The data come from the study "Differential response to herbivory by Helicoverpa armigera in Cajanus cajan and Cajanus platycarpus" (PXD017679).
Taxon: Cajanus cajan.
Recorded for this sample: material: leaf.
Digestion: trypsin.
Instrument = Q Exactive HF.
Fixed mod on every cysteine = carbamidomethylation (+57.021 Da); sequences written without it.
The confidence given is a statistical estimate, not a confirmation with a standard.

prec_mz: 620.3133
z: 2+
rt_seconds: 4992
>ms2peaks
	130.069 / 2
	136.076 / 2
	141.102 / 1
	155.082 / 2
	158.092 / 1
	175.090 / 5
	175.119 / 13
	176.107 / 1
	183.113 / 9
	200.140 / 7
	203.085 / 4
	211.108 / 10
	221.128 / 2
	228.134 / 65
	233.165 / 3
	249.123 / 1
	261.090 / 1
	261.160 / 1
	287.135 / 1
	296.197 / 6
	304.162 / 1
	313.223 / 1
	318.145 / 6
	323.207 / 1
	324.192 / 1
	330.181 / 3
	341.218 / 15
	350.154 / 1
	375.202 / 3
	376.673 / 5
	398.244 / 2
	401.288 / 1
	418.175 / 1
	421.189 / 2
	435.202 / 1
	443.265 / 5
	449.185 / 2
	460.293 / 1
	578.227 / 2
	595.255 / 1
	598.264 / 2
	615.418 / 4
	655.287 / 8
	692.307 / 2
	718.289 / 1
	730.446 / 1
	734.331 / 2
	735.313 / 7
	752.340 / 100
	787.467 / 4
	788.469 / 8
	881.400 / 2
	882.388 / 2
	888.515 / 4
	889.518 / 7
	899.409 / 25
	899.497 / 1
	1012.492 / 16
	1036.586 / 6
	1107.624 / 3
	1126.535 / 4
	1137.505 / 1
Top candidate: LNLFPGYMER
How sure: 99%
Could also be: none close
Formula: C57H86N14O15S
Error: +0.2 ppm
Share of listed intensity explained: 78%
Backbone bonds with an ion: 9 of 9
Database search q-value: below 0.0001
Matched peaks:
ion	m/z
y6	752.34
b2	228.13
y7	899.41
y8	1012.49
b3	341.22
y1	175.12
b2-NH3	211.11
y5	655.29
a2	200.14
y6-NH3	735.31
internal-PGY	318.15
y6++	376.67
y9	1126.54
internal-NLF	375.20
internal-LF-CO	233.17
y4	598.26
internal-PGYME	578.23
internal-PGYM	449.19
internal-PG	155.08
immonium Y	136.08
y6-H2O	734.33
y7-H2O	881.40
y7-NH3	882.39
y3-NH3	418.18
b3-H2O	323.21
y2-NH3	287.14
a3	313.22
b3-NH3	324.19
internal-ME	261.09
y1-NH3	158.09
y3	435.20
internal-LF	261.16
y2	304.16